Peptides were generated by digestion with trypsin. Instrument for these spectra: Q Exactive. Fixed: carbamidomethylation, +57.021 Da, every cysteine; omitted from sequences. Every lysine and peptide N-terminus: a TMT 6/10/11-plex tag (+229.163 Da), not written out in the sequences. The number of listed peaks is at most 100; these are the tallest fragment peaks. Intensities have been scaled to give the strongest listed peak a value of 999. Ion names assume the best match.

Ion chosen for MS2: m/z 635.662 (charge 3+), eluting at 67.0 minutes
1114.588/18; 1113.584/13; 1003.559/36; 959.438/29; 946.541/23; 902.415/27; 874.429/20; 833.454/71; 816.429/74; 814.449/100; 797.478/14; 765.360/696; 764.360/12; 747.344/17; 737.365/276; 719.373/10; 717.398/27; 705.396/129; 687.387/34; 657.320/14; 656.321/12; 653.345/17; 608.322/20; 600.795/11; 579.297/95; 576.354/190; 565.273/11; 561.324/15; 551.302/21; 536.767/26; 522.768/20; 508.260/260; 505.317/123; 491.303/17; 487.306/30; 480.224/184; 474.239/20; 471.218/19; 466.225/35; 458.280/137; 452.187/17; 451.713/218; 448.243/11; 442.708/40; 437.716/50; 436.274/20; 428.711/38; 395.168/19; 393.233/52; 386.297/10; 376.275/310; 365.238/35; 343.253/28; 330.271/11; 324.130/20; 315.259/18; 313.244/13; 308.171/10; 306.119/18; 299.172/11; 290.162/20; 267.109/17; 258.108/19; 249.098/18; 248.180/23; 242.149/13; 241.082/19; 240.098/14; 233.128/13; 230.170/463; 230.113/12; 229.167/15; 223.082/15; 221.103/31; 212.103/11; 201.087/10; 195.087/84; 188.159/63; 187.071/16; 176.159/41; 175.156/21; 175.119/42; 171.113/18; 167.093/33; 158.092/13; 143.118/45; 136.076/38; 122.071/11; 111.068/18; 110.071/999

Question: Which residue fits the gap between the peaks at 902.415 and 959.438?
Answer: The peaks are 57.023 apart, matching glycine (G) with residue mass 57.021.

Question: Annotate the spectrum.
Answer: 376.275: y1 +K; 505.317: y2 +E; 576.354: y3 +A; 705.396: y4 +E; 833.454: y5 +Q; 946.541: y6 +L; 1003.559: y7 +G; 393.233: b1 +Y; 508.260: b2 +D; 579.297: b3 +A; 765.360: b5 +GE; 902.415: b6 +H; 451.713: b6++; 959.438: b7 +G; 480.224: b7++; 536.767: b8++ +L; 600.795: b9++ +Q; 487.306: y2-H2O; 687.387: y4-H2O; 816.429: y5-NH3; 747.344: b5-H2O; 442.708: b6-H2O++; 471.218: b7-H2O++; 365.238: a1; 551.302: a3; 737.365: a5; 874.429: a6; 143.118: GL-CO internal; 167.093: HG-CO internal; 171.113: GL internal; 187.071: DA internal; 195.087: HG internal; 201.087: EA internal; 230.113: QE-CO internal; 240.098: QE-H2O internal; 242.149: LQ internal; 249.098: EH-H2O internal; 258.108: QE internal; 267.109: EH internal; 299.172: GLQ internal; 306.119: GEH-H2O internal; 308.171: HGL internal; 324.130: GEH internal; 395.168: AGEH internal; 110.071: imm H; 136.076: imm Y; 230.170: cleaved tag

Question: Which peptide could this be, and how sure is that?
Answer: {"YDAGEHGLQEAEK": 0.99}

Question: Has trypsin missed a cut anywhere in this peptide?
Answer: No missed sites.

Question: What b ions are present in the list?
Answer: b1, b2, b3, b5, b6, b7, b8 and b9.